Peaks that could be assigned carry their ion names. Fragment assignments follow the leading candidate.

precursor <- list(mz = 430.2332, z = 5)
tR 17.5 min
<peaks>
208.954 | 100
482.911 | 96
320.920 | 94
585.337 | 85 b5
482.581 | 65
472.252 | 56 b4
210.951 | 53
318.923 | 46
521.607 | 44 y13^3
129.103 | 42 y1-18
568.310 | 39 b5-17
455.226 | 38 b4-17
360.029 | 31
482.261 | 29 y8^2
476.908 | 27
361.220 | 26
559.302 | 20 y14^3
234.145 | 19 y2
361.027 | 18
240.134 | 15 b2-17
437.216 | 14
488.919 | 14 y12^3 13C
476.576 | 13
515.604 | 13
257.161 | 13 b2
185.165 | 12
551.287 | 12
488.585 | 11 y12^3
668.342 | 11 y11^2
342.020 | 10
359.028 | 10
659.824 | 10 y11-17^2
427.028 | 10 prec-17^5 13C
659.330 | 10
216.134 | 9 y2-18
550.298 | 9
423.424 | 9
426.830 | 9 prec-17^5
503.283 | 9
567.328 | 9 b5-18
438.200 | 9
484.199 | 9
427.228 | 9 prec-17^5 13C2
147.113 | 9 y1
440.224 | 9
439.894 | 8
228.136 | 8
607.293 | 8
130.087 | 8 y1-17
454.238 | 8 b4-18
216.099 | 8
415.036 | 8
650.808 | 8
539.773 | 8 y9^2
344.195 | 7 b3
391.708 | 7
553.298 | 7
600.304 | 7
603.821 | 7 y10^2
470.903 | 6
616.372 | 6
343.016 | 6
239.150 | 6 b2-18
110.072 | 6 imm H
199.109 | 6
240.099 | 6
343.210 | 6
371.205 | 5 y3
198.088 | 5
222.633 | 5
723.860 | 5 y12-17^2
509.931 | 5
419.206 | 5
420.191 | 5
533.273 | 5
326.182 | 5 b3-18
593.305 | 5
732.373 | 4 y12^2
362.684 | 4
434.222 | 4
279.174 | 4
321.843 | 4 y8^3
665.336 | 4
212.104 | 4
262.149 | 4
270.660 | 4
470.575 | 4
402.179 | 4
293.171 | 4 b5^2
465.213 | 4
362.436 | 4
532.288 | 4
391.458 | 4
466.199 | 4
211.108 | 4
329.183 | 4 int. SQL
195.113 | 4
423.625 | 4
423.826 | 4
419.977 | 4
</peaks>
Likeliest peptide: KQSQLVQEKDHLRGEHSK
Conf.: secure
Not ruled out: none
Chemical formula: C90H151N31O30
Monoisotopic mass: 2146.1243 Da
Precursor error: +2.5 ppm
Cleavages seen: 12 of 17
Protein: Alpha-taxilin (TXLNA, P40222)
Protein positions: 216-233
Observed mass: 2146.130 Da
Order taken from the database: K1-Q2, H11-E15

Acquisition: Taxon: Homo sapiens. Cleaved with trypsin. Ions fragmented via HCD.